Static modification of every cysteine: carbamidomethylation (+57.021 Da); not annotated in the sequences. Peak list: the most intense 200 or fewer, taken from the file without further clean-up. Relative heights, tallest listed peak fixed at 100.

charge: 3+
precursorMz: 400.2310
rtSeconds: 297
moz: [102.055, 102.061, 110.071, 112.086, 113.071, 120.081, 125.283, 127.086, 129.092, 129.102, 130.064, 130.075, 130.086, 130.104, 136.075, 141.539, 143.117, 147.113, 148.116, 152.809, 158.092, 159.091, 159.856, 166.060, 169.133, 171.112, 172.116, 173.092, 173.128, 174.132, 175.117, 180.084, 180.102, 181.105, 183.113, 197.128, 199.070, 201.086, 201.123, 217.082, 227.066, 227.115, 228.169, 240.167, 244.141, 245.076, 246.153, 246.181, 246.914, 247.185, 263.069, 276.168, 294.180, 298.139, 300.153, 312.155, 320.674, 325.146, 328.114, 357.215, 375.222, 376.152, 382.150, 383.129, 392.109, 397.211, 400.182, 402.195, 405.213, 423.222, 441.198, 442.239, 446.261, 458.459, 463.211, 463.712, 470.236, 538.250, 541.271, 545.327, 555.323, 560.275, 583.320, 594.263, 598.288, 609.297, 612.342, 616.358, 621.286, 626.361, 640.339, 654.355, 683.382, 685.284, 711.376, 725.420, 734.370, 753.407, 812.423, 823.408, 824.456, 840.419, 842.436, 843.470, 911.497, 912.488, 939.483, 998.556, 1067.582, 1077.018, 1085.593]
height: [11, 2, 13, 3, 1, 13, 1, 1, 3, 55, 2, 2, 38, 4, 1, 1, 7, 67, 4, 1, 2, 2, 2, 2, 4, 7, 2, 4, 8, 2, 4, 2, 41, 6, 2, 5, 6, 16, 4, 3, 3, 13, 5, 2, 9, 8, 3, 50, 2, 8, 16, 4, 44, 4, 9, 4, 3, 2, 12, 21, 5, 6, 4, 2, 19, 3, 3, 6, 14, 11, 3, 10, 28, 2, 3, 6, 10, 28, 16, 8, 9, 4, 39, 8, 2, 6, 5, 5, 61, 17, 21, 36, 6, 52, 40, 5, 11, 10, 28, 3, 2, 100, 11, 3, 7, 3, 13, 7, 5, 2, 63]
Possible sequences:
#1 LSRPEAVAEVK (prob. 0.99)
Mods: none
Theoretical neutral mass: 1197.6717 Da
Mass error: -0.5 ppm
Bonds covered: 8 of 10
Observed mass: 1197.671 Da
Order not fixed by the main ion series: R3-E5
Assigned peaks: 102.055 = imm E, 112.086 = imm R-NH3, 129.102 = y1-H2O, 130.086 = y1-NH3, 147.113 = y1, 148.116 = y1 isotope, 173.128 = a2, 174.132 = a2 isotope, 183.113 = b2-H2O, 201.123 = b2, 228.169 = y2-H2O, 246.181 = y2, 247.185 = y2 isotope, 298.139 = PEA internal, 300.153 = EAV internal, 357.215 = y3-H2O, 375.222 = y3, 446.261 = y4, 470.236 = SRPE internal, 545.327 = y5, 555.323 = a5, 583.320 = b5, 616.358 = y6, 626.361 = a6, 654.355 = b6, 824.456 = b8, 998.556 = y9, 1067.582 = y10-H2O, 1085.593 = y10

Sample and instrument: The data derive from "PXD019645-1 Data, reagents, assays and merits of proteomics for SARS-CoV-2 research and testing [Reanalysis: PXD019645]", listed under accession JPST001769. The digestion used trypsin. Spectra were acquired on Orbitrap Fusion Lumos.